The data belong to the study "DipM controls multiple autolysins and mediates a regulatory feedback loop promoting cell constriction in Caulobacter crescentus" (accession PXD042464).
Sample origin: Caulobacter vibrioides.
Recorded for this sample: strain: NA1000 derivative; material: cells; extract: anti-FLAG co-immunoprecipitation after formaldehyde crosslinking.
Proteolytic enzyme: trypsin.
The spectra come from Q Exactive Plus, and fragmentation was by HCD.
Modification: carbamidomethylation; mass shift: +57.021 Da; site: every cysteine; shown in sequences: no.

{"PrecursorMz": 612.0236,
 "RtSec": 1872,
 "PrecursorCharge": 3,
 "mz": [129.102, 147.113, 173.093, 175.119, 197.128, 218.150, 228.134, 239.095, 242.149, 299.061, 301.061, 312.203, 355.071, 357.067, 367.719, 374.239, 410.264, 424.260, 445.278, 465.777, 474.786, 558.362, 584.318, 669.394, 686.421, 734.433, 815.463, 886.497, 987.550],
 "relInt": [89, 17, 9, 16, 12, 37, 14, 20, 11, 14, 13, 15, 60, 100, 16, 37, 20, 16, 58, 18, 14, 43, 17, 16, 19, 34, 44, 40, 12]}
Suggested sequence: LKLHGGQLTAEQIAGVAK
Conf.: confident
Modifications: none
Formula: C81H140N24O24
Calculated mass: 1833.0472 Da
Error: +0.9 ppm
Measured neutral mass: 1833.049 Da
Order not shown by the fragments: L1-Q7, G15-V16
Fragment matches:
ion	m/z
y1-H2O	129.102
y5	445.278
y8	815.463
y6	558.362
y9	886.497
y2	218.150
y4	374.239
b7	734.433
y7	686.421
b9-H2O++	465.777
y1	147.113
b7++	367.719
b8++	424.260
y7-NH3	669.394
internal AGV	228.134
b9++	474.786
y10	987.550
internal QL	242.149
internal TA	173.093